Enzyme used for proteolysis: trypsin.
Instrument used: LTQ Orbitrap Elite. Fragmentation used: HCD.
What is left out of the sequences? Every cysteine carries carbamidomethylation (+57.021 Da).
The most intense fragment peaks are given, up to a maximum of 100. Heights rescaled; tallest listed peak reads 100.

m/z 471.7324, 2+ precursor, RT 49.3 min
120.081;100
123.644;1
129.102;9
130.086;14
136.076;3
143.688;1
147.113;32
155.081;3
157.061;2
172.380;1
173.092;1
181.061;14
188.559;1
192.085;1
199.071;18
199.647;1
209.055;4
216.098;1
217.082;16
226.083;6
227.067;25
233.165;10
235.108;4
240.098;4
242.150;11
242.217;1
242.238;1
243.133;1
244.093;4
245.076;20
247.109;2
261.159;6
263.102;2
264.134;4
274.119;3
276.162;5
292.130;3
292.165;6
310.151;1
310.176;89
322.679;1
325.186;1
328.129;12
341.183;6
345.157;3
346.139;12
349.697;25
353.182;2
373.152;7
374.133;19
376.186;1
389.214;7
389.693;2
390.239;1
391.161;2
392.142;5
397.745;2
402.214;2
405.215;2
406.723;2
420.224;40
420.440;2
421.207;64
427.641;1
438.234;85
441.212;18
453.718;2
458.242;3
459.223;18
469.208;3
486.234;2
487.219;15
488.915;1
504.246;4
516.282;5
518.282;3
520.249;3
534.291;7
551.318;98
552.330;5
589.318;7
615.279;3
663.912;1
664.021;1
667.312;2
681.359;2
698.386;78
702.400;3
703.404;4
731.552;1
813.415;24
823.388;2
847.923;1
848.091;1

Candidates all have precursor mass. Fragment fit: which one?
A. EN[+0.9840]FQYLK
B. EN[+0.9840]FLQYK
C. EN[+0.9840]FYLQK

Option B, EN[+0.9840]FLQYK. Matching b and y ions: 8 for A, 10 for B and 8 for C.

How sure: 0.99
Peak identities:
120.081 imm. F
551.318 y4+
310.176 y2+
438.234 y3+
698.386 y5+
421.207 y3-NH3+
420.224 y3-H2O+
147.113 y1+
349.697 y5++
227.067 b2-H2O+
813.415 y6+
245.076 b2+
374.133 b3-H2O+
217.082 a2+
487.219 b4-H2O+
130.086 y1-NH3+
242.150 internal LQ
233.165 internal FL-CO
129.102 y1-H2O+
534.291 y4-NH3+
292.165 y2-H2O+
261.159 internal FL
341.183 y5-NH3++
392.142 b3+
276.162 y4++
264.134 internal QY-CO
235.108 internal N[+0.9840]F-CO
504.246 internal N[+0.9840]FLQ
292.130 internal QY
615.279 b5-H2O+
136.076 imm. Y
681.359 y5-NH3+
263.102 internal N[+0.9840]F
405.215 internal LQY
376.186 internal N[+0.9840]FL